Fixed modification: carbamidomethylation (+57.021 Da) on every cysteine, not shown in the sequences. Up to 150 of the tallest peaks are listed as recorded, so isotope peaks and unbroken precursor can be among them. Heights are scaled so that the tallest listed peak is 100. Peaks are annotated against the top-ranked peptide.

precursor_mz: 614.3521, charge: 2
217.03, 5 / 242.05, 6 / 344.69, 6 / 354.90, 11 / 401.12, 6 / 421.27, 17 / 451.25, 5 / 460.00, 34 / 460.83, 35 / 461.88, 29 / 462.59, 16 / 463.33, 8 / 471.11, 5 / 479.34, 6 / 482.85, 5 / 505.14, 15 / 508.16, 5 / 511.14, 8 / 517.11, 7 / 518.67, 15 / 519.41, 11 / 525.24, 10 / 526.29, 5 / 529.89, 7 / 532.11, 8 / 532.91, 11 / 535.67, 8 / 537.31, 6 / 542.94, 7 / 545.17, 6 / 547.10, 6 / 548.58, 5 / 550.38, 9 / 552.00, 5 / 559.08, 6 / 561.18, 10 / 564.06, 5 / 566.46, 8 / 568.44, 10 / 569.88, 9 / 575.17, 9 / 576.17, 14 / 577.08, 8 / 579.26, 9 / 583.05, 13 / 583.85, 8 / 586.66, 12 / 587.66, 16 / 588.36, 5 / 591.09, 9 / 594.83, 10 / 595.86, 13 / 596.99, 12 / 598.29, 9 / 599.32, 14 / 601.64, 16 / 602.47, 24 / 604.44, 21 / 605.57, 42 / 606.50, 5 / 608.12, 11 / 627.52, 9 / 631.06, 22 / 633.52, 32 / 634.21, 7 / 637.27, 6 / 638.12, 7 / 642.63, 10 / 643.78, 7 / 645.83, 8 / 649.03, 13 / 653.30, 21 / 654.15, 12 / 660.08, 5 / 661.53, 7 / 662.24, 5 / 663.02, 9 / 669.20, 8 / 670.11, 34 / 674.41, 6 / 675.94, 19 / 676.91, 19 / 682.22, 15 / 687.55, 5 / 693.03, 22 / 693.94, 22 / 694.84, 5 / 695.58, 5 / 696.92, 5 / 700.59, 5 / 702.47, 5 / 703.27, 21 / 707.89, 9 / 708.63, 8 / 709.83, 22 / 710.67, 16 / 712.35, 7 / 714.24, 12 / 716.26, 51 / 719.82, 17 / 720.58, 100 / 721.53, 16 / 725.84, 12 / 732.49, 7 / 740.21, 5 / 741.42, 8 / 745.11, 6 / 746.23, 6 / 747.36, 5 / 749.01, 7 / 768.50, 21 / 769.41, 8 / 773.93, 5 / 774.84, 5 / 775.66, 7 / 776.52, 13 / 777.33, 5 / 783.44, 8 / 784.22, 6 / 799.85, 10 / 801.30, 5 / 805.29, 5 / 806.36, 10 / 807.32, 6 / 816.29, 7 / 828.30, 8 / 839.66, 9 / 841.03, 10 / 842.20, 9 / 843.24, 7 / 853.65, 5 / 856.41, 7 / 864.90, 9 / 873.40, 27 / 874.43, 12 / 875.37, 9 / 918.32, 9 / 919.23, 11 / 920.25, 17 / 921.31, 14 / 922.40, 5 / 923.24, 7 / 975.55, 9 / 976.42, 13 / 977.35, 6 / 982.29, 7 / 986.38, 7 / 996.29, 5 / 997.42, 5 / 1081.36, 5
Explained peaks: y5 575.17 | y6 +Q 703.27 | y7 +I 816.29 | y8 +G 873.40 | y9 +L 986.38 | y10^2+ +I 550.38 | b3 +GAI 242.05 | b6 +LGI 525.24 | b7 +Q 653.30 | y8-NH3 856.41 | precursor-H2O^2+ 605.57 | b7 iso1 654.15 | y8 iso1 874.43
Top hit: GAILGIQGEIQ[Deamidated]K
P(correct): 55%

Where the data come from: Protease: trypsin. Precursors were fragmented using CID. Fragment m/z values are accurate only to about 0.5.